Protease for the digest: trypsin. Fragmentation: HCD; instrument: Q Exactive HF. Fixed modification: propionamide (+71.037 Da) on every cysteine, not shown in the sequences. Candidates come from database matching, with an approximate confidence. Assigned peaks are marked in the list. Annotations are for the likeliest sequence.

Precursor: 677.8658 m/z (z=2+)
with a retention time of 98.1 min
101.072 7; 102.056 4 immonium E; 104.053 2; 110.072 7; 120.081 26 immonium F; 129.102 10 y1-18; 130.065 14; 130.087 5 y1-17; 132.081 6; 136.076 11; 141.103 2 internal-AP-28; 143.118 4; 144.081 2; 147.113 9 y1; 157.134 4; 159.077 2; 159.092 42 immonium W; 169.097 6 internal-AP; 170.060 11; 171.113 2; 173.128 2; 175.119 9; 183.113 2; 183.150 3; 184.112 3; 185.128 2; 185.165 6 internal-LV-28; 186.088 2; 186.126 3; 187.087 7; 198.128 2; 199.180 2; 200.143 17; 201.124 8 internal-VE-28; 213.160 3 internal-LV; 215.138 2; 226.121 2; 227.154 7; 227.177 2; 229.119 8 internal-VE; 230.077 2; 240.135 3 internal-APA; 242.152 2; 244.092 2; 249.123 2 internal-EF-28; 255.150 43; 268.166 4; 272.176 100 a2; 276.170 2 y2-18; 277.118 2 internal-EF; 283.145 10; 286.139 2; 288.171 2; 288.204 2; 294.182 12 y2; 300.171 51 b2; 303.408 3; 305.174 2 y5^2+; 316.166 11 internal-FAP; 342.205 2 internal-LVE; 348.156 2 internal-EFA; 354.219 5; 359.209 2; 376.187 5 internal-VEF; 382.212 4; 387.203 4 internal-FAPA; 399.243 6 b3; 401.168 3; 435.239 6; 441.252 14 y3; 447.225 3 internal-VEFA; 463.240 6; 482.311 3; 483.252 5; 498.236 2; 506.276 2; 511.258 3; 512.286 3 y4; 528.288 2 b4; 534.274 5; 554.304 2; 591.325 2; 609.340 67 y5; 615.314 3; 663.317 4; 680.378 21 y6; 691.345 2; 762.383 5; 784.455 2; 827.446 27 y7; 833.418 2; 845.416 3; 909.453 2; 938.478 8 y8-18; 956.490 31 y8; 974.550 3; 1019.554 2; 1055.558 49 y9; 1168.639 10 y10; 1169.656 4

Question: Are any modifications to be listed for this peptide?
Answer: No reportable modification.

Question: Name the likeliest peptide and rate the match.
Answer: WLVEFAPAFFK 99%

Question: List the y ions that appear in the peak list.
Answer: y1, y2, y3, y4, y5, y6, y7, y8, y9 and y10.

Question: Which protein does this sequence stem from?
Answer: ATP-dependent RNA helicase DHX8 (DHX8, Q14562), residues 1172 to 1182.

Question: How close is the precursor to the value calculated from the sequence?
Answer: That is an error of +3.6 ppm, since the calculated m/z is 677.8633.

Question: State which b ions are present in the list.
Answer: b2, b3 and b4.